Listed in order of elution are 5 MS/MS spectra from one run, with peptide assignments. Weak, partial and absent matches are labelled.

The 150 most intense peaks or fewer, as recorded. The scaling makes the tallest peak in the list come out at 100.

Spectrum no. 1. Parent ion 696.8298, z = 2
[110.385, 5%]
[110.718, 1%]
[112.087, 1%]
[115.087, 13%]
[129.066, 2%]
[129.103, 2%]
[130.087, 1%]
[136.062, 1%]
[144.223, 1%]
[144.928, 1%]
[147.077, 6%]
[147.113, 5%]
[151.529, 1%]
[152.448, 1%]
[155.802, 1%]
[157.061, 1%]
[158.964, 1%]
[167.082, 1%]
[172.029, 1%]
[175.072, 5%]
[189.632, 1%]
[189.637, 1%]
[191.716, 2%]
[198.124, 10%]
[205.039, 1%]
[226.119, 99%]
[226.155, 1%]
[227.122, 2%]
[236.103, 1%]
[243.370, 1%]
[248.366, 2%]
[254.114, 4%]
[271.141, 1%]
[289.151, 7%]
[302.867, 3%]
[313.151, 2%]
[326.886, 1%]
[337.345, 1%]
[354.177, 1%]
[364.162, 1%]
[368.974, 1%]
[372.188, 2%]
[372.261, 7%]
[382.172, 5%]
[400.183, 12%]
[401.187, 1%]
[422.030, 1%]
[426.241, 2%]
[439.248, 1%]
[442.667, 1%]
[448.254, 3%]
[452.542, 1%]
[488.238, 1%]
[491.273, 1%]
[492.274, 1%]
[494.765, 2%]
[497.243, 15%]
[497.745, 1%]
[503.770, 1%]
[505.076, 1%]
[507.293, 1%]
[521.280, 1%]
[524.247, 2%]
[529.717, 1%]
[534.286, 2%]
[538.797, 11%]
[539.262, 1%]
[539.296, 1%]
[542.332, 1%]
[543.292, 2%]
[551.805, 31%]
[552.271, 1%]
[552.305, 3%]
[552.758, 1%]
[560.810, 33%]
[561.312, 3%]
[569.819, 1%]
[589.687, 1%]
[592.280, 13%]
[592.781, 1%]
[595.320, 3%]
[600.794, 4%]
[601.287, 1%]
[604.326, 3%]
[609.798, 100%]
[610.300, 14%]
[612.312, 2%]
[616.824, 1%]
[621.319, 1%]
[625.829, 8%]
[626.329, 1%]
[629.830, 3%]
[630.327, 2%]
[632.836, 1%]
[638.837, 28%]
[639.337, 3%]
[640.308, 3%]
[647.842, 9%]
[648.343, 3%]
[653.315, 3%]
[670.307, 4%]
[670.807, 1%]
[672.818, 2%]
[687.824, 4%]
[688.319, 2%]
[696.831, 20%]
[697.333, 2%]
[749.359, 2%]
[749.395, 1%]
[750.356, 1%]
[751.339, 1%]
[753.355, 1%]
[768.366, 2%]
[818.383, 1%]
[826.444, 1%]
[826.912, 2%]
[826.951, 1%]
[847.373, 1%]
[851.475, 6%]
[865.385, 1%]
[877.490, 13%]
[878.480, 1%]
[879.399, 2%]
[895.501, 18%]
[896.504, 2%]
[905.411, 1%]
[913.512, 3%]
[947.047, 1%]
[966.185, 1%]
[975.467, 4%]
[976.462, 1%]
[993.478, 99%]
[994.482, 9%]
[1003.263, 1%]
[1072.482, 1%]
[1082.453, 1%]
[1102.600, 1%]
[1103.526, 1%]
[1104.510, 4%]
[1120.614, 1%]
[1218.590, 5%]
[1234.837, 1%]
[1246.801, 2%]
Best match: SSPQPQQTS[+79.9663]PKK
Certainty: 98%
Chemical formula: C55H94N17O23P; Protein match: Protein piccolo (PCLO, Q9Y6V0); Location: 675-686; Measured neutral mass: 1391.645 Da
What each peak is: [(147.113, "y1"), (372.261, "y3"), (539.262, "y4"), (640.308, "y5"), (768.366, "y6"), (993.478, "y8"), (1218.590, "y10"), (609.798, "y10(2+)"), (653.315, "y11(2+)"), (175.072, "b2"), (400.183, "b4"), (753.355, "b7"), (129.103, "y1-H2O"), (130.087, "y1-NH3"), (542.332, "y5-H3PO4"), (751.339, "y6-NH3"), (879.399, "y7-NH3"), (895.501, "y8-H3PO4"), (975.467, "y8-H2O"), (448.254, "y8-H3PO4(2+)"), (488.238, "y8-H2O(2+)"), (1103.526, "y9-H2O"), (1104.510, "y9-NH3"), (552.271, "y9-H2O(2+)"), (552.758, "y9-NH3(2+)"), (1120.614, "y10-H3PO4"), (560.810, "y10-H3PO4(2+)"), (600.794, "y10-H2O(2+)"), (601.287, "y10-NH3(2+)"), (604.326, "y11-H3PO4(2+)"), (157.061, "b2-H2O"), (254.114, "b3-H2O"), (382.172, "b4-H2O"), (147.077, "a2"), (372.188, "a4"), (647.842, "p-H3PO4(2+)"), (687.824, "p-H2O(2+)"), (696.831, "p(2+)"), (198.124, "internal-PQ-CO"), (226.119, "internal-PQ"), (226.155, "internal-PK"), (313.151, "internal-SPQ"), (354.177, "internal-QPQ"), (227.122, "internal-PQ isotope"), (401.187, "b4 isotope"), (561.312, "y10-H3PO4(2+) isotope"), (610.300, "y10(2+) isotope"), (648.343, "p-H3PO4(2+) isotope"), (688.319, "p-H2O(2+) isotope"), (697.333, "p(2+) isotope"), (896.504, "y8-H3PO4 isotope"), (976.462, "y8-H2O isotope"), (994.482, "y8 isotope")]

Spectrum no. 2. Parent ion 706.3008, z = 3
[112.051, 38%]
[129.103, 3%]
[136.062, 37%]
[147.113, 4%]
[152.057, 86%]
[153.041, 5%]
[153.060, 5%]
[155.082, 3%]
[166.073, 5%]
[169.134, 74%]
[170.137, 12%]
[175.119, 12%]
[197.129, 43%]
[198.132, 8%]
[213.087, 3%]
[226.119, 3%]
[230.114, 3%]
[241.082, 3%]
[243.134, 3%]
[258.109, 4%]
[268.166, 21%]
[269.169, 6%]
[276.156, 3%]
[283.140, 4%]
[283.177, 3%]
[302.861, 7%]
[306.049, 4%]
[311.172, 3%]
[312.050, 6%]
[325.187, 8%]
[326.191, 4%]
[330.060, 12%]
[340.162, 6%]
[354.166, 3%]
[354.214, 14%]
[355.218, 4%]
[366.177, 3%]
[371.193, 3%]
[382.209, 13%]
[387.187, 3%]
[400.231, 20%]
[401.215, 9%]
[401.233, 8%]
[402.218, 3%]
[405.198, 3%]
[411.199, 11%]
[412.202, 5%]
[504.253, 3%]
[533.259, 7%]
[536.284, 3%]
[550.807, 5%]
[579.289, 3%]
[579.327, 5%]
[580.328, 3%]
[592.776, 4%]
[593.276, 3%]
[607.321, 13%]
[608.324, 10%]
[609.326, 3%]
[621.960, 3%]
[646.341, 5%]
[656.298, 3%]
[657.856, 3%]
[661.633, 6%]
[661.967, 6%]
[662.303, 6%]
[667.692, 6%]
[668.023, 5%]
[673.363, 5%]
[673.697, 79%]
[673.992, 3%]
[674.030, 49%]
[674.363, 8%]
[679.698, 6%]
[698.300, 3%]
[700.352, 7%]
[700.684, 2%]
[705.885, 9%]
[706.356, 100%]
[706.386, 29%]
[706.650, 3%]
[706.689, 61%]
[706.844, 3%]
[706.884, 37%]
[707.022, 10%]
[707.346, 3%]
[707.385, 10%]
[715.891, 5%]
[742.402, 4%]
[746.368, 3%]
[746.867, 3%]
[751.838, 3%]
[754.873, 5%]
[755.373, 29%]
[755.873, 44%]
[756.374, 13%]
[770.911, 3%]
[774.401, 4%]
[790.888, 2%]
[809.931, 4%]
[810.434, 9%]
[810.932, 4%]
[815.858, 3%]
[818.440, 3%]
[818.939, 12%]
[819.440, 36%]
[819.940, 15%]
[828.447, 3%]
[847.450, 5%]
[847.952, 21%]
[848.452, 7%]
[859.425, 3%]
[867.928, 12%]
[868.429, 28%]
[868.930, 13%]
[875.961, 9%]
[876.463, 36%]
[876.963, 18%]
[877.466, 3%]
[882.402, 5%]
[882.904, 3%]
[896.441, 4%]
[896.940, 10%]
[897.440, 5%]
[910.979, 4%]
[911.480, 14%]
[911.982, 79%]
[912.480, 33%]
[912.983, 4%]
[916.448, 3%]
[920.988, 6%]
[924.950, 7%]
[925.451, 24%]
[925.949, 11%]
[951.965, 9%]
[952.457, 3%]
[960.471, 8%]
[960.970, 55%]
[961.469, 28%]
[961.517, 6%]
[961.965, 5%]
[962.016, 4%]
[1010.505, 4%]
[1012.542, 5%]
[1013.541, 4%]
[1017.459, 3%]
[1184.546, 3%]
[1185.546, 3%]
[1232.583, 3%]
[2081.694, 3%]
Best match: QEIES[+79.9663]ETTSEEQIQEEK
Certainty: 45%
Close rivals: QEIESET[+79.9663]TSEEQIQEEK (20%); QEIESETT[+79.9663]SEEQIQEEK (15%); QEIESETTS[+79.9663]EEQIQEEK (10%)
Protein match: Versican core protein (VCAN, P13611); Location: 2108-2124; Measured neutral mass: 2115.881 Da
What each peak is (best match): [(147.113, "y1"), (276.156, "y2"), (405.198, "y3"), (533.259, "y4"), (646.341, "y5"), (774.401, "y6"), (258.109, "b2"), (371.193, "b3"), (129.103, "y1-H2O"), (387.187, "y3-H2O"), (241.082, "b2-NH3"), (354.166, "b3-NH3"), (698.300, "b6-H3PO4"), (230.114, "a2")]

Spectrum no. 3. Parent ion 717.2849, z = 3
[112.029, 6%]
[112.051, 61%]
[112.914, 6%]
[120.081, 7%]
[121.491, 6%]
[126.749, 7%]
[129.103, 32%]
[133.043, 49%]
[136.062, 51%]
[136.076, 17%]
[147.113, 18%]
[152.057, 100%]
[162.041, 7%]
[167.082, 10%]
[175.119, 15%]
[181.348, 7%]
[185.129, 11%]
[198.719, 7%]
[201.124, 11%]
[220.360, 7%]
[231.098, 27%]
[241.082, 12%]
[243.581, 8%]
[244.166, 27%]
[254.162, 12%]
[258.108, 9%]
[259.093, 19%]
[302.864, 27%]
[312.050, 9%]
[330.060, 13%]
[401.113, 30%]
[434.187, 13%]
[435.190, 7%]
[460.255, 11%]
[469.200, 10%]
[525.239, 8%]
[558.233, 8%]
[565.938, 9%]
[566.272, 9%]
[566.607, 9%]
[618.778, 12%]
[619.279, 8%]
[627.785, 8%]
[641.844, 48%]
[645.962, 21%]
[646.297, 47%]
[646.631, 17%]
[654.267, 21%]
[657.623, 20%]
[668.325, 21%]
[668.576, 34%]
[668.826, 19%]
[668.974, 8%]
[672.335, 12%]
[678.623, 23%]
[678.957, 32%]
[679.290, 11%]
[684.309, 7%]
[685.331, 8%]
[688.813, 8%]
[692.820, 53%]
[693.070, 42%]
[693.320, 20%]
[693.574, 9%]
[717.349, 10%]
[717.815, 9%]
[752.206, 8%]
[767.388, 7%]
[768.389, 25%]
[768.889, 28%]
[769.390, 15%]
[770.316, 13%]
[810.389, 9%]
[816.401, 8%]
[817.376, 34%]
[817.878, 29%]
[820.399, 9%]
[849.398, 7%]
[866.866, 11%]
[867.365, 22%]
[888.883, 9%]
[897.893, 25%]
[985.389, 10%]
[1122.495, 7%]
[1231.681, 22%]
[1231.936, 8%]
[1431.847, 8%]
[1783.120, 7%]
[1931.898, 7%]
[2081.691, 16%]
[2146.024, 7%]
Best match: EEC[+57.0215]PRPM[+15.9949]SIS[+79.9663]PPDFS[+79.9663]PK
Certainty: 90%
Close rivals: EEC[+57.0215]PRPM[+15.9949]S[+79.9663]ISPPDFS[+79.9663]PK (5%)
Chemical formula: C85H134N22O35P2S2; Protein match: Microtubule-associated protein 1B (MAP1B, P46821); Location: 1611-1627; Measured neutral mass: 2148.833 Da
What each peak is (best match): [(147.113, "y1"), (244.166, "y2"), (558.233, "y4"), (770.316, "y6"), (867.365, "y7"), (434.187, "y7(2+)"), (259.093, "b2"), (129.103, "y1-H2O"), (460.255, "y4-H3PO4"), (672.335, "y6-H3PO4"), (525.239, "y9-H3PO4(2+)"), (817.376, "y14-H3PO4(2+)"), (241.082, "b2-H2O"), (401.113, "b3-H2O"), (654.267, "b5-H2O"), (985.389, "b8-H2O"), (231.098, "a2"), (120.081, "Imm-F"), (133.043, "Imm-C(cam)"), (817.878, "y14-H3PO4(2+) isotope")]

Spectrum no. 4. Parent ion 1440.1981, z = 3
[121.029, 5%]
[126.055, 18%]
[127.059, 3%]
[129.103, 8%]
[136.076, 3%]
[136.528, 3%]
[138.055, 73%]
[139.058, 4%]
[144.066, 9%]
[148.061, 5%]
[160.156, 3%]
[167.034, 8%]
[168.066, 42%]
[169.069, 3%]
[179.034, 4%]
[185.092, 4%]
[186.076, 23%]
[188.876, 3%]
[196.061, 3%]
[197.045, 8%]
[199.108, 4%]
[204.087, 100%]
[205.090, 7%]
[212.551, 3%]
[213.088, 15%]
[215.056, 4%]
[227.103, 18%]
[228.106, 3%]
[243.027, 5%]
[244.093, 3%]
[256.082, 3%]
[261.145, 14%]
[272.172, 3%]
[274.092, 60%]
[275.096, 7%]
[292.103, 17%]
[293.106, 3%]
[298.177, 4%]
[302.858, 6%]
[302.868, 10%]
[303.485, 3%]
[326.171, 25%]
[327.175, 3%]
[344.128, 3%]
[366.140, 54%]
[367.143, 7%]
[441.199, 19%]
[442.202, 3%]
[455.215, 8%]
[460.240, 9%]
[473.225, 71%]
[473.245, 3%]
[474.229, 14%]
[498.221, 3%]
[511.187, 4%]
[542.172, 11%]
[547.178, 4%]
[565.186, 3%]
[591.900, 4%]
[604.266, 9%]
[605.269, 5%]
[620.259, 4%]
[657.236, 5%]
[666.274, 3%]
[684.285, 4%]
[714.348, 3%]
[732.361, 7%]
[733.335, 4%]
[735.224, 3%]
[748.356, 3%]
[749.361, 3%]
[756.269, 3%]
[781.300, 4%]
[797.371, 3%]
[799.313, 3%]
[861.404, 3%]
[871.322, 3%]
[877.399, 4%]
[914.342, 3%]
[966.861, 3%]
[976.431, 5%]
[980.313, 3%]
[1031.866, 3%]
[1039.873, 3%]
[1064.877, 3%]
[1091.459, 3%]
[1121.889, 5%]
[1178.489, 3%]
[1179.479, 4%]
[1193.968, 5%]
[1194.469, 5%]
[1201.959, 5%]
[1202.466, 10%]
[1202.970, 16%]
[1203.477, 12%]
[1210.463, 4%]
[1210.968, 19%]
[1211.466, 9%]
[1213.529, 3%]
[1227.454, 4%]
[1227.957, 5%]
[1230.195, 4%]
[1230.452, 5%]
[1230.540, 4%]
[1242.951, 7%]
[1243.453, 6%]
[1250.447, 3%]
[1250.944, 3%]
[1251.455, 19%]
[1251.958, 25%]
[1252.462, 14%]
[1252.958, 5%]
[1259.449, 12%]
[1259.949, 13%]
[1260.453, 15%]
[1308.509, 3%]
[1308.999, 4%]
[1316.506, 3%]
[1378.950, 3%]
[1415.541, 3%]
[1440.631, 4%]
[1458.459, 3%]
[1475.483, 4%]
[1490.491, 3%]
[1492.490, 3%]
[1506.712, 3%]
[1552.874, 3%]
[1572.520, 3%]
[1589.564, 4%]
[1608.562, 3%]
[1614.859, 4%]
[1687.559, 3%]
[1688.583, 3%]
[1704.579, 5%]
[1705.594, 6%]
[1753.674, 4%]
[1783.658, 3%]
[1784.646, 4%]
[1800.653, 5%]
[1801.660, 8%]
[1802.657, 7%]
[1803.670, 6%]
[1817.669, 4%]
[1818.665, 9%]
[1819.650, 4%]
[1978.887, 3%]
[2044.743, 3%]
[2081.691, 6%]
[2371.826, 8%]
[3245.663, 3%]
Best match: FSEM[+15.9949]MNNM[+15.9949]GGDEDVDLPEVDGADDDS[+79.9663]QDSDDEKMPDLE
Certainty: 40%
Close rivals: FSEM[+15.9949]M[+15.9949]NNMGGDEDVDLPEVDGADDDS[+79.9663]QDSDDEKMPDLE (35%); FSEM[+15.9949]MNNM[+15.9949]GGDEDVDLPEVDGADDDSQDS[+79.9663]DDEKMPDLE (5%); something unlisted (20%)
Protein match: Prostaglandin E synthase 3 (PTGES3, Q15185); Location: 123-160; Measured neutral mass: 4317.572 Da
What each peak is (best match): [(148.061, "y1"), (261.145, "y2"), (473.225, "y4"), (604.266, "y5"), (732.361, "y6"), (861.404, "y7"), (976.431, "y8"), (1091.459, "y9"), (1178.489, "y10"), (1251.455, "y22(2+)"), (511.187, "b4"), (756.269, "b6"), (1490.491, "b13"), (1589.564, "b14"), (1704.579, "b15"), (1817.669, "b16"), (455.215, "y4-H2O"), (714.348, "y6-H2O"), (1202.466, "y22-H3PO4(2+)"), (1242.951, "y22-NH3(2+)"), (1572.520, "b14-NH3"), (1687.559, "b15-NH3"), (1753.674, "b16-CH4SO"), (1800.653, "b16-NH3"), (244.093, "internal-DGA"), (326.171, "internal-DLP"), (344.128, "internal-MPD"), (441.199, "internal-PEVD"), (498.221, "internal-PEVDG"), (327.175, "internal-DLP isotope"), (442.202, "internal-PEVD isotope"), (474.229, "y4 isotope"), (605.269, "y5 isotope"), (1202.970, "y22-H3PO4(2+) isotope"), (1203.477, "y22-H3PO4(2+) 2nd isotope"), (1243.453, "y22-NH3(2+) isotope"), (1251.958, "y22(2+) isotope"), (1252.462, "y22(2+) 2nd isotope"), (1252.958, "y22(2+) 3rd isotope"), (1705.594, "b15 isotope"), (1801.660, "b16-NH3 isotope"), (1802.657, "b16-NH3 2nd isotope"), (1803.670, "b16-NH3 3rd isotope")]

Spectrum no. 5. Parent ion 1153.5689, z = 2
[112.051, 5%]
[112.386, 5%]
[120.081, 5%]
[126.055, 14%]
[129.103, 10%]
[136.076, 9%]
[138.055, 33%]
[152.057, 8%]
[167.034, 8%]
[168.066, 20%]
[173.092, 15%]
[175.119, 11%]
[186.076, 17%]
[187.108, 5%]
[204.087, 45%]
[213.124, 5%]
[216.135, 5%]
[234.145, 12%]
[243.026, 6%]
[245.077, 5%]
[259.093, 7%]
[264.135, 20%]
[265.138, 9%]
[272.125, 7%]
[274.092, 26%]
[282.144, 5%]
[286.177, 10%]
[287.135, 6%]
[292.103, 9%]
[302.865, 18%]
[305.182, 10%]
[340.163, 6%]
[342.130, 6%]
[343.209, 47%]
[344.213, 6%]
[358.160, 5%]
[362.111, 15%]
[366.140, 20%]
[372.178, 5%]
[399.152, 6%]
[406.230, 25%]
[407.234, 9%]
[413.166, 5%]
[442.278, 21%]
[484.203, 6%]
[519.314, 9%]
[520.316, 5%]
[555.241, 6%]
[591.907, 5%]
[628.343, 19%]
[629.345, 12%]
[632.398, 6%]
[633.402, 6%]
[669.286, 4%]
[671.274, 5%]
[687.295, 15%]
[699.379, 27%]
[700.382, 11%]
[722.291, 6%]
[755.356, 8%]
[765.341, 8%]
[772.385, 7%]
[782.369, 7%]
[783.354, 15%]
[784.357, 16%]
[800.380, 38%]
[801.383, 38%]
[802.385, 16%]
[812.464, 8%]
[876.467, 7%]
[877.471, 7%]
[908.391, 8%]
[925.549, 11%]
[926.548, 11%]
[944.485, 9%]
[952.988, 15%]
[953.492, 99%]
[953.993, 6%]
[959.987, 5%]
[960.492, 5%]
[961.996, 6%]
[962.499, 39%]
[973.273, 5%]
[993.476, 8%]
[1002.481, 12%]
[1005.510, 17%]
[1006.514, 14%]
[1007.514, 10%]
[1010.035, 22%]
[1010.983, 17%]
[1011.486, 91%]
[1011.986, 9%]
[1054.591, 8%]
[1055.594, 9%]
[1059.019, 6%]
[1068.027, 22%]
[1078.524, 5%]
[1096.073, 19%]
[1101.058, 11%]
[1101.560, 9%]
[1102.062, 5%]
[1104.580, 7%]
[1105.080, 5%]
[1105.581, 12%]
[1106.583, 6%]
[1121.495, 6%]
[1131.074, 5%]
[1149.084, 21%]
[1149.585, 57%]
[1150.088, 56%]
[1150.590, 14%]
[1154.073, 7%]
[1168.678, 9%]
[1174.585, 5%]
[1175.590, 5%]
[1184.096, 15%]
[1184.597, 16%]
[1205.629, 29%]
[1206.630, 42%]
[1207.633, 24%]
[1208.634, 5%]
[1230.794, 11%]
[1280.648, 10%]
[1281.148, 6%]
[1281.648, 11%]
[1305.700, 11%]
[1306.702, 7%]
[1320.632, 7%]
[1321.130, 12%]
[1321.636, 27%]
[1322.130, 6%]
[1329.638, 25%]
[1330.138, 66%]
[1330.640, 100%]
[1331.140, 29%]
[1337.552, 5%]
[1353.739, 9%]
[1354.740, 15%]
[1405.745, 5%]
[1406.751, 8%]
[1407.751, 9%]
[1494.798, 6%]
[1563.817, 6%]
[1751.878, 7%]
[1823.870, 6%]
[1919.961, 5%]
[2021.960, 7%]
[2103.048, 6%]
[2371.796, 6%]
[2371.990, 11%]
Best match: TALPTSGSS[+79.9663]AGELELLAGEVPAR
Certainty: 45%
Close rivals: TALPTSGS[+79.9663]SAGELELLAGEVPAR (25%); TALPTS[+79.9663]GSSAGELELLAGEVPAR (20%); TALPT[+79.9663]SGSSAGELELLAGEVPAR (10%)
Protein match: Epsin-1 (EPN1, Q9Y6I3); Location: 412-434; Measured neutral mass: 2305.123 Da
What each peak is (best match): [(175.119, "y1"), (343.209, "y3"), (442.278, "y4"), (699.379, "y7"), (812.464, "y8"), (925.549, "y9"), (1054.591, "y10"), (1353.739, "y13"), (1010.983, "y20(2+)"), (173.092, "b2"), (286.177, "b3"), (1407.751, "y14-NH3"), (961.996, "y20-H3PO4(2+)"), (1002.481, "y20-NH3(2+)"), (1059.019, "y21-NH3(2+)"), (1104.580, "p-H3PO4(2+)"), (344.213, "y3 isotope"), (700.382, "y7 isotope"), (926.548, "y9 isotope"), (1055.594, "y10 isotope"), (1105.080, "p-H3PO4(2+) isotope"), (1105.581, "p-H3PO4(2+) 2nd isotope")]

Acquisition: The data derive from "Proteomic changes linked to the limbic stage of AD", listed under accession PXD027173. Species sampled: Homo sapiens. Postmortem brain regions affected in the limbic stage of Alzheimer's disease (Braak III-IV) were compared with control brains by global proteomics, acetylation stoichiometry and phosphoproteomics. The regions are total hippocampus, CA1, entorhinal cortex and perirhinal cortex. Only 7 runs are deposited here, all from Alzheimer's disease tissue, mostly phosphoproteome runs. Cryostat sections lysed in SDS/DTT, alkylated, ethanol precipitated; lysines chemically acetylated with NAS-d3 for global/acetylome, or Fe(III)-IMAC phosphopeptide enrichment; tryptic digestion; nanoLC C18 on Q Exactive HF-X, top20 or top15 DDA. Proteins were cut into peptides with trypsin. The peptide ions were fragmented by HCD.